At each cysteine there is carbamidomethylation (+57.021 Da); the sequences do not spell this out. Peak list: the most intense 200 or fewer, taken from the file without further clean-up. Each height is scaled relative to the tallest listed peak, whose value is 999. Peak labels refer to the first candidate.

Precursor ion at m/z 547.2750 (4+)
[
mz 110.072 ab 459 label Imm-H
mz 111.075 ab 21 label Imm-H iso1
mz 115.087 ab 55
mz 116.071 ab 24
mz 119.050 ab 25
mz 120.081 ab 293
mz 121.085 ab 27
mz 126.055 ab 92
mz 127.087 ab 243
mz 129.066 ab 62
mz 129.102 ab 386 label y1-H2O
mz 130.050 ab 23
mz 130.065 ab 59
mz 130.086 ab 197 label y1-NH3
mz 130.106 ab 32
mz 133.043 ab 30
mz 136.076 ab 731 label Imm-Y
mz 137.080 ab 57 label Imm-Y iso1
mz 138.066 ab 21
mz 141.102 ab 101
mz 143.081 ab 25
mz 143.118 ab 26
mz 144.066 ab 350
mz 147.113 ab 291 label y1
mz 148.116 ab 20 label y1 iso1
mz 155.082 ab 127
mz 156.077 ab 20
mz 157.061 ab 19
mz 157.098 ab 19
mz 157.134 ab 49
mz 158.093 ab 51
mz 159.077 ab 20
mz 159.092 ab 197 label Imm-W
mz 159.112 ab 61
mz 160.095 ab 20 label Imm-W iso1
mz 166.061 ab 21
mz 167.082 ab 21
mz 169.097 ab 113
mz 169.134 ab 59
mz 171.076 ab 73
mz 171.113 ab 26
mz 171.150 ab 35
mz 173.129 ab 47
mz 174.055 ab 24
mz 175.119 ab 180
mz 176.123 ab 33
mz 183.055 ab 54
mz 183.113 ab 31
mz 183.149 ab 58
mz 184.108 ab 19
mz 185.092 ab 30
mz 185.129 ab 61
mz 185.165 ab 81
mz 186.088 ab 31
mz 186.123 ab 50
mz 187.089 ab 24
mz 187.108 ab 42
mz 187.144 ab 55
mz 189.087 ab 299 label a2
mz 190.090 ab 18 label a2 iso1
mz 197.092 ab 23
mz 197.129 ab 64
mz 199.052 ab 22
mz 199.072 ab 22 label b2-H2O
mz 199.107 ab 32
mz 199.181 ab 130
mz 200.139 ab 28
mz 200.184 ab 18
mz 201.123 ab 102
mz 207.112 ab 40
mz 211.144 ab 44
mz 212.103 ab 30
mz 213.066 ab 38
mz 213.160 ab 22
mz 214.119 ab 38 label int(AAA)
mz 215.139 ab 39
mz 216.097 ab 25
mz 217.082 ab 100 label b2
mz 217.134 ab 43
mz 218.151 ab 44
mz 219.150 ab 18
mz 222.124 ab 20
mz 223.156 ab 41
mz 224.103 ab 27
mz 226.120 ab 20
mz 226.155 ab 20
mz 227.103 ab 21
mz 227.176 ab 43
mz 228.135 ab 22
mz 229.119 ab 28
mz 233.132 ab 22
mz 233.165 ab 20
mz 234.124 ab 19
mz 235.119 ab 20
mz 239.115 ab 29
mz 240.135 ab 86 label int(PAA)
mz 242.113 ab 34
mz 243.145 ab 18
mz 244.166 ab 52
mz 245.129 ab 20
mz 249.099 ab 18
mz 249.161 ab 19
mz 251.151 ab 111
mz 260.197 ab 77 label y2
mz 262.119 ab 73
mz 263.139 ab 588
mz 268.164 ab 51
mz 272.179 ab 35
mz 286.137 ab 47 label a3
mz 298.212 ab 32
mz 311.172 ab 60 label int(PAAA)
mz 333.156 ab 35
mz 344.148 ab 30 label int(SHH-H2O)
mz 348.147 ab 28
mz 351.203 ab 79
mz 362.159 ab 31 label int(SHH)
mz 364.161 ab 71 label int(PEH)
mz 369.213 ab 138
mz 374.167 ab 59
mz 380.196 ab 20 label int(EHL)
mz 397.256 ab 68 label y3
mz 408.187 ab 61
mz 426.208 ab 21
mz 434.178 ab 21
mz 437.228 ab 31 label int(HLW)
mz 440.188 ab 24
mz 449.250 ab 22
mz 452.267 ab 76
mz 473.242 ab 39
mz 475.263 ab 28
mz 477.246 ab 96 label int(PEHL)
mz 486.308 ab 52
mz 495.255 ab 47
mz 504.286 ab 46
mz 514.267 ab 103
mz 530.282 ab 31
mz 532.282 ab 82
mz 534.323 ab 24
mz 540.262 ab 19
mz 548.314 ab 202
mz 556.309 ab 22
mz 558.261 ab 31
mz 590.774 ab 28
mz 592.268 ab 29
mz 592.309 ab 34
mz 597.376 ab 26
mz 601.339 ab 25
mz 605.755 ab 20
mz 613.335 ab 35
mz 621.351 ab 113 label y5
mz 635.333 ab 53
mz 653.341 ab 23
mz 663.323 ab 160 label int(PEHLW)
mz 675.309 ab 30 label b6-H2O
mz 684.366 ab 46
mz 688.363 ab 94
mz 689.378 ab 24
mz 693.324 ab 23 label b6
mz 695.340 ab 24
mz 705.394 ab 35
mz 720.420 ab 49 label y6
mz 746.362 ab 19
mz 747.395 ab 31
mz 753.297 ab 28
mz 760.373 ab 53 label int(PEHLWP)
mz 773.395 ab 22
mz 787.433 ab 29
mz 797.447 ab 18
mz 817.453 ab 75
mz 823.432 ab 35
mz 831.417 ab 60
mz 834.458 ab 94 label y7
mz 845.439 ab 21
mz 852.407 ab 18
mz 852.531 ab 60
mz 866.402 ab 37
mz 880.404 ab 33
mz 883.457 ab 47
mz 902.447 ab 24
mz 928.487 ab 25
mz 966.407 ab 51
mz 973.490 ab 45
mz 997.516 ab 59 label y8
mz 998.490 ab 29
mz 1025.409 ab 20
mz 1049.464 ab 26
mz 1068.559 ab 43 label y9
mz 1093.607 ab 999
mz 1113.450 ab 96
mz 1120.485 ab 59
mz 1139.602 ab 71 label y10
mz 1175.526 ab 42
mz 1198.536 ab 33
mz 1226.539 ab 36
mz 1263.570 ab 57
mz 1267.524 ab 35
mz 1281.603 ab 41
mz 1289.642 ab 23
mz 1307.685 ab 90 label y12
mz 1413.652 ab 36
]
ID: DTPEHLWPAAAYNVSHHLK
Reliability: secure
Mods: none | Molecular formula: C100H144N28O28 | Theoretical neutral mass: 2185.0705 Da | Bond coverage: 12 of 18 | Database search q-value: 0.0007

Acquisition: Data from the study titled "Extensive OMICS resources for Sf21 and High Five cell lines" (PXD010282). Species listed for the study: Spodoptera frugiperda and Trichoplusia ni. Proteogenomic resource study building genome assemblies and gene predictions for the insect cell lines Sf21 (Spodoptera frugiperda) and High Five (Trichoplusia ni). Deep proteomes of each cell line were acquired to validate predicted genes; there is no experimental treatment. Conditions of this sample: strain: Sf21; material: cells; extract: tryptic peptides, high pH reversed-phase prefractionated; method: MaxQuant Andromeda peak list, HCD FTMS. Proteins were digested with trypsin. Note that fragments of known charge are reported as if singly charged.